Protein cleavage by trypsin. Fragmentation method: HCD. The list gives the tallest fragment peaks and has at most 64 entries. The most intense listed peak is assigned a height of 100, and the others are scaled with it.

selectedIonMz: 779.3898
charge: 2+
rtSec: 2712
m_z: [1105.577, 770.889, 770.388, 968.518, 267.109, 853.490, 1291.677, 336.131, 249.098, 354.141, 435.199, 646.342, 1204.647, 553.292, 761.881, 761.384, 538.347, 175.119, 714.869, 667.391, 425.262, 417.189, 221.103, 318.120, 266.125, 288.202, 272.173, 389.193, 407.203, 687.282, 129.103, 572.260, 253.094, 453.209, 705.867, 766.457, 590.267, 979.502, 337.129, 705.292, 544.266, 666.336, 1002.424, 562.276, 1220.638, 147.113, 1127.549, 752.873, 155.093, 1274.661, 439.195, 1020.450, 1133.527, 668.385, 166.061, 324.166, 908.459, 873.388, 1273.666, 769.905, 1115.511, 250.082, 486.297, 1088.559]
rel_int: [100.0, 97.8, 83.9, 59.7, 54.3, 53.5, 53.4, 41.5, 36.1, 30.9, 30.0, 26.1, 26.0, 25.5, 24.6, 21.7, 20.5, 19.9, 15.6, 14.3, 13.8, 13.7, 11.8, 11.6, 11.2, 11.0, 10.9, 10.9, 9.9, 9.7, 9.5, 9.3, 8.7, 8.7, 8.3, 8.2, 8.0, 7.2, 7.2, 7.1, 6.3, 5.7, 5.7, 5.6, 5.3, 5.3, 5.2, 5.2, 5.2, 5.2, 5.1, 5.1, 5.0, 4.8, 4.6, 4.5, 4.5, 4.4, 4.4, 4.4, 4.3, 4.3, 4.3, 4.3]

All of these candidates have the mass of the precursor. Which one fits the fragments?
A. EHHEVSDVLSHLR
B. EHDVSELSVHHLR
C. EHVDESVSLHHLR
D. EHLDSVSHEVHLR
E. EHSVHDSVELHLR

Choice E, EHSVHDSVELHLR. How many b and y ions match? 8 for A, 8 for B, 8 for C, 9 for D and 20 for E.

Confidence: 0.99
Assigned peaks:
175.12  y1
249.10  b2-H2O
253.09  internal HD
267.11  b2
288.20  y2
324.17  internal HSV
336.13  b3-H2O
354.14  b3
425.26  y3
435.20  b4-H2O
439.20  internal SVHD
453.21  b4
538.35  y4
553.29  y9 2+
562.28  a5
572.26  b5-H2O
590.27  b5
646.34  y11 2+
667.39  y5
687.28  b6-H2O
705.29  b6
705.87  y12-H2O 2+
714.87  y12 2+
766.46  y6
770.39  precursor-H2O 2+
770.89  precursor-H2O 2+ 13C
853.49  y7
873.39  b8-H2O
968.52  y8
1002.42  b9-H2O
1088.56  y9-NH3
1105.58  y9
1115.51  b10-H2O
1133.53  b10
1204.65  y10
1273.67  y11-H2O
1274.66  y11-NH3
1291.68  y11